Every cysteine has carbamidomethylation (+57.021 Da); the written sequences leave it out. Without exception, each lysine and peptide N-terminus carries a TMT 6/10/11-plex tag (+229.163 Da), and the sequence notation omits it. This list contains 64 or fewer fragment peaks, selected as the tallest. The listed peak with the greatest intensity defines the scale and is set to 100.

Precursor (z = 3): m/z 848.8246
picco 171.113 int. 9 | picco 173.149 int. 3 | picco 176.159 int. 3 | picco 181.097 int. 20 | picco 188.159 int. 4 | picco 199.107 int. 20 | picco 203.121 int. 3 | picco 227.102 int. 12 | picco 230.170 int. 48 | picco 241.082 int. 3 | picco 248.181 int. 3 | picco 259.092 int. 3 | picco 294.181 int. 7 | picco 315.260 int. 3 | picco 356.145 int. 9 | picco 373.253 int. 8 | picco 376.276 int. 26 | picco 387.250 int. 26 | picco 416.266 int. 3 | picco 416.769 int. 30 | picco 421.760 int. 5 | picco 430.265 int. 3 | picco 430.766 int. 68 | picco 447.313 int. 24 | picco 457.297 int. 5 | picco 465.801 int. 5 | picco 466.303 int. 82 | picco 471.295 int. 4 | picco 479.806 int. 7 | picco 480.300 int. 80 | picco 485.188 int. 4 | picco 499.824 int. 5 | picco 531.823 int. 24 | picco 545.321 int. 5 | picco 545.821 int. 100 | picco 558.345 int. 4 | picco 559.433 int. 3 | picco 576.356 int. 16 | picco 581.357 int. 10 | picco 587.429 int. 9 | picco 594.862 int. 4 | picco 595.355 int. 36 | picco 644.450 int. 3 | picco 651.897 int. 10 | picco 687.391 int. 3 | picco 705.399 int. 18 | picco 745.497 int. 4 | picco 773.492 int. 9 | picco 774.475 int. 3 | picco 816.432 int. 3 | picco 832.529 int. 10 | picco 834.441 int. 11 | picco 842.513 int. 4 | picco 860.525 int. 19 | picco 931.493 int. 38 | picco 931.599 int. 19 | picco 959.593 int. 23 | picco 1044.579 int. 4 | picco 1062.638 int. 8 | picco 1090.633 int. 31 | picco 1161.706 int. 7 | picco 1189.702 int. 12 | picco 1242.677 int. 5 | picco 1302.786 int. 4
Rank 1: KGESVMVLPTLPEEEAK
Match probability: 0.99
Chemical formula: C105[13C]12H197N22[15N]3O34S
Calculated monoisotopic mass: 2543.4489 Da
Error: +1.2 ppm
Share of listed intensity explained: 78%
Neutral mass: 2543.452 Da
Order taken from the database: P9-T10
Fragment matches: 171.113 (PT-CO internal); 181.097 (PT-H2O internal); 199.107 (PT internal); 227.102 (PE internal); 230.170 (cleaved tag); 241.082 (EE-H2O internal); 259.092 (EE internal); 356.145 (PEE internal); 376.276 (y1+); 387.250 (b3++); 421.760 (b4-H2O++); 430.766 (b4++); 447.313 (y2+); 471.295 (b5-H2O++); 480.300 (b5++); 485.188 (PEEE internal); 545.821 (b6++); 558.345 (y3-H2O+); 559.433 (a1+); 576.356 (y3+); 587.429 (b1+); 595.355 (b7++); 644.450 (b2+); 651.897 (b8++); 687.391 (y4-H2O+); 705.399 (y4+); 745.497 (a3+); 773.492 (b3+); 816.432 (y5-H2O+); 832.529 (a4+); 834.441 (y5+); 842.513 (b4-H2O+); 860.525 (b4+); 931.493 (y6+); 931.599 (a5+); 959.593 (b5+); 1044.579 (y7+); 1062.638 (a6+); 1090.633 (b6+); 1161.706 (a7+); 1189.702 (b7+); 1242.677 (y9+); 1302.786 (b8+)

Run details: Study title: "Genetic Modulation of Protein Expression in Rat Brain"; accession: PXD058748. The sample was sourced from Rattus norvegicus. Experimental condition: material: whole brain. Enzyme used for proteolysis: trypsin. Acquisition: HCD on Orbitrap Fusion.